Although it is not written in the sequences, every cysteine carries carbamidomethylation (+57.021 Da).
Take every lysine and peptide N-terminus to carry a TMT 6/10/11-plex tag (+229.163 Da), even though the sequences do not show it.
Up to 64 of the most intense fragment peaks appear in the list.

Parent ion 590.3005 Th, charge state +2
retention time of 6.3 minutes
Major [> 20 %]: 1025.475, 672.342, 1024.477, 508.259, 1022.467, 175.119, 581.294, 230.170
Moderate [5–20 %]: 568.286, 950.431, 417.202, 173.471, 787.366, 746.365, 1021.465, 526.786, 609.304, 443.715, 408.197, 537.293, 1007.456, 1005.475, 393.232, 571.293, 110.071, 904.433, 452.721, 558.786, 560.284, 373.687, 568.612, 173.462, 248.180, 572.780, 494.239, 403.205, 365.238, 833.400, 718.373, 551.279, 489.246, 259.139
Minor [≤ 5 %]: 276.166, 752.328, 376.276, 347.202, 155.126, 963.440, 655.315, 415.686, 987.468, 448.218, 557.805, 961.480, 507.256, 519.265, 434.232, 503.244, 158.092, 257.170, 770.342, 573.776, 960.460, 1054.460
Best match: YDTHSATR (very high)
PTMs: only the fixed ones
Elemental formula: C47[13C]4H79N14[15N]O17
Matched intensity: 50%
Bond coverage: 7 of 7
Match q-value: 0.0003
From protein: Uncharacterized protein (CTHT_0023170, G0S4Q6)
Residues: 251-258
Neutral mass: 1178.586 Da
Residues the ladder does not order: none
Interpreted peaks:
110.07  immonium H
158.09  y1-NH3
175.12  y1
230.17  cleaved tag
259.14  y2-NH3
276.17  y2
347.20  y3
365.24  a1
373.69  b4++
393.23  b1
408.20  b5-H2O++
417.20  b5++
434.23  y4
443.72  b6-H2O++
452.72  b6++
494.24  b7-H2O++
503.24  b7++
508.26  b2
571.29  y5
581.29  prec-H2O++
609.30  b3
655.32  y6-NH3
672.34  y6
718.37  a4
746.37  b4
770.34  y7-NH3
787.37  y7
833.40  b5
904.43  b6
987.47  b7-H2O
1005.48  b7

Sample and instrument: Organism: Thermochaetoides thermophila. Recorded for this sample: strain: CGMCC 3.17990; material: mycelium; medium: CCM medium; time: 3 days growth; temperature: 30, 50 and 55 °C mixed in one TMT set; fraction: 11. Protein digestion was performed with trypsin. Which instrument and fragmentation? Q Exactive Plus and HCD.